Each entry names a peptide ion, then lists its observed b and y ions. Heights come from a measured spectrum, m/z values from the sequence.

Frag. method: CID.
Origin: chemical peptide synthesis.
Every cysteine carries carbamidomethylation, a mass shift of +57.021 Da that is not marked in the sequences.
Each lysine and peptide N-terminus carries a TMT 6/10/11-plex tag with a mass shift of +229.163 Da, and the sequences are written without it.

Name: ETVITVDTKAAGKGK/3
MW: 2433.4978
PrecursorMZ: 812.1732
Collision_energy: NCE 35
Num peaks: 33
359.213 6 b1
376.276 10 y1
433.297 5 y2
459.810 3 y5^2+
460.260 6 b2
495.329 1 y6^2+
559.329 12 b3
672.413 12 b4
673.958 8 y7^2+
723.434 16 b9^2+
724.482 100 y8^2+
758.953 16 b10^2+
773.461 10 b5
781.995 17 y9^2+
790.555 29 y3
794.472 19 b11^2+
822.982 1 b12^2+
831.529 6 y10^2+
847.577 9 y4
872.529 5 b6
882.053 19 y11^2+
918.614 8 y5
938.595 10 y12^2+
987.556 39 b7
988.130 18 y13^2+
989.651 12 y6
1001.611 7 b13^2+
1030.122 6 b14^2+
1038.653 22 y14^2+
1088.604 2 b8
1447.956 2 y8
1516.899 1 b10
1562.983 1 y9

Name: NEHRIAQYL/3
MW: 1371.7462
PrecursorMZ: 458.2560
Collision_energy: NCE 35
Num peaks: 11
295.165 9 y2
305.661 1 b3^2+
383.712 3 b4^2+
423.224 2 y3
440.254 4 b5^2+
450.756 1 y7^2+
473.256 2 b2
475.772 6 b6^2+
539.801 51 b7^2+
607.345 5 y5
621.333 100 b8^2+

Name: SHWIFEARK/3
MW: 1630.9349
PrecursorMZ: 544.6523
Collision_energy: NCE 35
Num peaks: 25
188.642 2 y1^2+
266.692 6 y2^2+
302.211 100 y3^2+
317.202 6 b1
320.674 22 b3^2+
366.732 2 y4^2+
376.276 27 y1
377.216 20 b4^2+
440.266 4 y5^2+
450.750 8 b5^2+
454.261 22 b2
496.808 6 y6^2+
515.271 22 b6^2+
532.377 10 y2
550.790 2 b7^2+
589.848 8 y7^2+
603.414 4 y3
628.841 12 b8^2+
640.340 12 b3
658.377 22 y8^2+
732.457 2 y4
753.424 14 b4
879.525 2 y5
900.493 4 b5
1029.536 24 b6

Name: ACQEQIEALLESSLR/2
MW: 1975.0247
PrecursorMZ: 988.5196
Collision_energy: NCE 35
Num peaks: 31
288.203 4 y2
301.207 11 b1
375.235 6 y3
444.761 4 y8^2+
461.238 20 b2
462.267 57 y4
589.297 32 b3
591.310 23 y5
629.854 1 y11^2+
694.375 3 y12^2+
704.394 26 y6
718.339 60 b4
817.478 37 y7
838.420 3 y14^2+
846.398 100 b5
888.515 99 y8
959.482 68 b6
1017.557 54 y9
1088.524 83 b7
1130.642 38 y10
1159.562 71 b8
1258.700 58 y11
1272.646 49 b9
1385.730 30 b10
1387.743 31 y12
1514.772 47 b11
1515.801 41 y13
1601.804 8 b12
1675.832 31 y14
1688.836 2 b13
1801.920 12 b14

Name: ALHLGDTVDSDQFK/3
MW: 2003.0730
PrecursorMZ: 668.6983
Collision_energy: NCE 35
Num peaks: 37
262.176 1 y2^2+
276.179 6 b3^2+
301.207 3 b1
326.205 1 y3^2+
332.721 4 b4^2+
361.232 5 b5^2+
376.276 46 y1
414.291 9 b2
418.745 31 b6^2+
427.234 1 y5^2+
469.269 33 b7^2+
518.803 25 b8^2+
523.344 59 y2
534.282 2 y7^2+
551.350 32 b3
576.317 100 b9^2+
584.806 2 y8^2+
619.833 19 b10^2+
642.319 16 y9^2+
651.403 41 y3
677.346 40 b11^2+
721.456 3 b5
727.372 20 y11^2+
741.375 80 b12^2+
766.430 21 y4
795.902 2 y12^2+
814.910 29 b13^2+
836.483 9 b6
852.444 2 y13^2+
853.462 33 y5
937.530 3 b7
968.489 49 y6
1036.599 3 b8
1067.557 6 y7
1151.626 3 b9
1168.605 3 y8
1353.685 1 b11

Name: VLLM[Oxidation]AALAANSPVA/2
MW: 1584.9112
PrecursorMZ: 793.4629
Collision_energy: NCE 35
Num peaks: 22
286.176 45 y3
329.239 13 b1
373.208 18 y4
442.323 39 b2
487.251 24 y5
555.407 11 b3
558.288 34 y6
629.325 45 y7
702.442 16 b4
742.409 29 y8
773.479 24 b5
813.446 8 y9
844.516 32 b6
884.484 8 y10
957.600 84 b7
1028.638 74 b8
1031.519 8 y11
1099.675 71 b9
1144.603 32 y12
1213.718 50 b10
1257.687 11 y13
1300.750 100 b11

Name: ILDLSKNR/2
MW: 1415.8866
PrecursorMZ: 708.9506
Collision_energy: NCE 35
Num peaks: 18
289.162 1 y2
343.254 16 b1
423.772 31 y5^2+
456.338 10 b2
481.285 4 y6^2+
537.827 4 y7^2+
564.873 2 b6^2+
571.365 100 b3
621.895 8 b7^2+
646.420 4 y3
684.449 8 b4
733.452 9 y4
771.481 2 b5
846.536 90 y5
961.563 16 y6
1074.647 27 y7
1128.739 2 b6
1242.782 11 b7

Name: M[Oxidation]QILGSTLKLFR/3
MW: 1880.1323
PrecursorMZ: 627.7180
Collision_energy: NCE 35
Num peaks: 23
322.187 7 y2
377.206 8 b1
396.768 4 y4^2+
435.271 7 y3
453.310 7 y5^2+
503.834 6 y6^2+
505.264 11 b2
547.350 3 y7^2+
575.861 13 y8^2+
618.348 17 b3
632.403 5 y9^2+
688.945 7 y10^2+
723.941 50 b9^2+
731.432 8 b4
752.974 40 y11^2+
780.483 27 b10^2+
788.454 18 b5
792.529 4 y4
854.018 100 b11^2+
875.486 2 b6
976.534 3 b7
1006.661 1 y6
1150.715 4 y8

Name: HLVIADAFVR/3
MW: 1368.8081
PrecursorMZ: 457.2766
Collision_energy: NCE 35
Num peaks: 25
175.119 2 y1
240.660 9 b2^2+
274.187 6 y2
290.194 67 b3^2+
339.682 4 y6^2+
346.736 74 b4^2+
367.229 19 b1
382.255 33 b5^2+
396.224 34 y7^2+
421.256 22 y3
439.768 45 b6^2+
445.758 3 y8^2+
475.287 15 b7^2+
480.313 45 b2
492.293 25 y4
502.300 1 y9^2+
548.821 5 b8^2+
579.382 100 b3
598.355 2 b9^2+
607.320 78 y5
678.357 80 y6
692.466 11 b4
763.503 1 b5
791.441 53 y7
890.509 1 y8